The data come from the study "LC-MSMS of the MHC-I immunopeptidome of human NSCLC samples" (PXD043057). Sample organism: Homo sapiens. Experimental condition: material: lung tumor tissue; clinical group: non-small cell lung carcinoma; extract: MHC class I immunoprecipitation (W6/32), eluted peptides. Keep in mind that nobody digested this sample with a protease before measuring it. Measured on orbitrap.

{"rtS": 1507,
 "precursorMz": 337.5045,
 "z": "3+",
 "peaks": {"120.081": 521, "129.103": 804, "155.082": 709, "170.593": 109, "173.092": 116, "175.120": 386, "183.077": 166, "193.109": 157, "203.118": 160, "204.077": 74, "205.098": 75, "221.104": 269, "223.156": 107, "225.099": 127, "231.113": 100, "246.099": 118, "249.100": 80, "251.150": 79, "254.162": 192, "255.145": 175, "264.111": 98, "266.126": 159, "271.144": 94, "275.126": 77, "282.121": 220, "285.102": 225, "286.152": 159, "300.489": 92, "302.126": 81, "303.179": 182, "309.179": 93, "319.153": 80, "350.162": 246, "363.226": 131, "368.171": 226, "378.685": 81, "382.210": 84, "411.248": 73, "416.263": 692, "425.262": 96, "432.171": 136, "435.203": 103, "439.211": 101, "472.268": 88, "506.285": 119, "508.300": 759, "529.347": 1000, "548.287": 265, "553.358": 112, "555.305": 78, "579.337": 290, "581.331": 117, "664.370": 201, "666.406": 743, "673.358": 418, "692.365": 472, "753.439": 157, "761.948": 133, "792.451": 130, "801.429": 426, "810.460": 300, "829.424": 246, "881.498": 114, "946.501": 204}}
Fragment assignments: 255.145 = y2, 411.248 = y3, 508.300 = y4, 579.337 = y5, 285.102 = b2, 432.171 = b3, 378.685 = b6^2+, 221.104 = b2-64, 368.171 = b3-64, 439.211 = b4-64, 692.365 = b6-64, 829.424 = b7-64, 120.081 = immonium F
Candidates, best first:
1) HM(+15.99)FAPRHV: very high, 99%
Modified residues: oxidation on M2; Monoisotopic mass: 1009.4916 Da; Intensity explained: 25%; Bonds covered: 5 of 7; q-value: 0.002; Order not fixed by the main ion series: H1-M2, H7-V8